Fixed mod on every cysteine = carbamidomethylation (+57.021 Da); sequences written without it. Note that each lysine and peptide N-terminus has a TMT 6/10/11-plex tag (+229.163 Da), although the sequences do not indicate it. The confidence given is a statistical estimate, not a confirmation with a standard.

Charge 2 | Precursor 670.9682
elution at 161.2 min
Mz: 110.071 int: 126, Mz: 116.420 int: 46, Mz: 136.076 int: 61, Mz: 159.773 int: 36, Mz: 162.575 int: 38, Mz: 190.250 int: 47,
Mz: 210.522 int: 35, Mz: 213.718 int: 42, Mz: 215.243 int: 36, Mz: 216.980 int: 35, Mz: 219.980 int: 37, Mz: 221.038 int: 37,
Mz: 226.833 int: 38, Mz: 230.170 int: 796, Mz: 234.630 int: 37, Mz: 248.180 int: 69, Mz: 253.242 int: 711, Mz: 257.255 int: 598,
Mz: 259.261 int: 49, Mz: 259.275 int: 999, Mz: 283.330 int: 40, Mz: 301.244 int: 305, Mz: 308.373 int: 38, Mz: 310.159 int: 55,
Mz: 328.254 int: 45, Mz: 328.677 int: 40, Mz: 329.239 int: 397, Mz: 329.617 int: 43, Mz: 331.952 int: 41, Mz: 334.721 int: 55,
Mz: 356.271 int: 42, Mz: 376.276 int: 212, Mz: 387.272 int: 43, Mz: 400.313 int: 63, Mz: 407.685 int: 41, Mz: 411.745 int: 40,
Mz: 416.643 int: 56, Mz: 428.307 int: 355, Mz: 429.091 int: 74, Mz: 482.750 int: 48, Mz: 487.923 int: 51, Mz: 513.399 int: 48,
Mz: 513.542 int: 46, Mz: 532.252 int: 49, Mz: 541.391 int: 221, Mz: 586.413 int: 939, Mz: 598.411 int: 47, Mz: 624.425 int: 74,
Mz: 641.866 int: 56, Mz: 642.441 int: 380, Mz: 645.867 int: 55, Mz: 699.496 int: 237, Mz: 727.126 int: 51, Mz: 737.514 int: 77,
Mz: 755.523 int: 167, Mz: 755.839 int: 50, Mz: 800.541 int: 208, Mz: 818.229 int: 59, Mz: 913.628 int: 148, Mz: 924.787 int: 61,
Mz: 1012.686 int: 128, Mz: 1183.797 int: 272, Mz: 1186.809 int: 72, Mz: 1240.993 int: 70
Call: VVITLPLK [0.99]
Cleavages seen: 6 of 7 | Observed mass: 1339.922 Da | Residues whose order the peaks leave open: P6-L7
Interpreted peaks: 376.276 is y1 +K | 586.413 is y3 +PL | 699.496 is y4 +L | 800.541 is y5 +T | 913.628 is y6 +I | 329.239 is b1 +V | 428.307 is b2 +V | 541.391 is b3 +I | 642.441 is b4 +T | 755.523 is b5 +L | 624.425 is b4-H2O | 737.514 is b5-H2O | 301.244 is a1 | 400.313 is a2 | 513.399 is a3 | 230.170 is tag ion

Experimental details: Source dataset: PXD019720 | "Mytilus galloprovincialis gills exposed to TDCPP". organism=Mytilus galloprovincialis. The sample: run type: fraction series; material: gills; mixed conditions: control, solvent control (acetone) and TDCPP 10 µg/L at 7 and 28 days; extract: high pH reversed-phase peptide fraction; fraction: fraction 8. Proteins were subjected to digestion with trypsin. Analysis was carried out on LTQ Orbitrap Elite.